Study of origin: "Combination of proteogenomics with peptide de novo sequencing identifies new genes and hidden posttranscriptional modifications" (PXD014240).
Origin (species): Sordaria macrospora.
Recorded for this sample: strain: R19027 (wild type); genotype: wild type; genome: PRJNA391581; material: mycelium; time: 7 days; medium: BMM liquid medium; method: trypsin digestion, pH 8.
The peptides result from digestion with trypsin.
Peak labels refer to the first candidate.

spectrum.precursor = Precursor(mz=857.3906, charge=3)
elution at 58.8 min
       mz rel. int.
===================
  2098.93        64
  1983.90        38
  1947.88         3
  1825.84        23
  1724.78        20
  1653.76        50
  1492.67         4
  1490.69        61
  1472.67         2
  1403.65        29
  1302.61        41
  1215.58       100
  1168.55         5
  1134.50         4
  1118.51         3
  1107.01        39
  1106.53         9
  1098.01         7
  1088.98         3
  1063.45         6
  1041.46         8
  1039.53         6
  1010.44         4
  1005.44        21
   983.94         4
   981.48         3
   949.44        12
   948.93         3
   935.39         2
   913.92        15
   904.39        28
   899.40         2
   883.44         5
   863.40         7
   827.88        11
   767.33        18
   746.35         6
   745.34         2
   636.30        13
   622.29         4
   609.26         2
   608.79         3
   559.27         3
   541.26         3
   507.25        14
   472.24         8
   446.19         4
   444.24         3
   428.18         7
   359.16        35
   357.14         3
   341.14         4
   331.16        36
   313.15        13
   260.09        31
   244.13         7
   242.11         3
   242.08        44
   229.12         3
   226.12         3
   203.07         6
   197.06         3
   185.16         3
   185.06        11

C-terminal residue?
R, arginine.

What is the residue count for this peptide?
25 residues.

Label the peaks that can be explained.
- y(5), 507.25
- y(6), 636.30
- y(7), 767.33
- y(8), 904.39
- y(9), 1005.44
- y(10), 1118.51
- y(11), 1215.58
- y(12), 1302.61
- y(13), 1403.65
- y(14), 1490.69
- y(15), 1653.76
- y(16), 1724.78
- y(17), 1825.84
- y(18)^2+, 948.93
- y(19), 1983.90
- y(20), 2098.93
- b(2), 203.07
- b(3), 260.09
- b(4), 359.16
- b(5), 472.24
- b(8), 745.34
- y(14)-18, 1472.67
- y(19)-17^2+, 983.94
- y(20)-17^2+, 1041.46
- y(21)-17^2+, 1098.01
- b(2)-18, 185.06
- b(3)-18, 242.08
- b(4)-18, 341.14
- b(10)-18, 899.40
- a(4), 331.16
- a(5), 444.24
- int SGV-18, 226.12
- int LD, 229.12
- int SGV, 244.13

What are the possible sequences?
- DSGVLDSATAYSTSPLTHMEGSSTR	99%

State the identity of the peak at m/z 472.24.
m/z 472.24 corresponds to b(5), i.e. the first 5 residues (DSGVL), charge 1+.

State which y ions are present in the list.
y5, y6, y7, y8, y9, y10, y11, y12, y13, y14, y15, y16, y17, y18, y19 and y20.

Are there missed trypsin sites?
Missed sites: 0.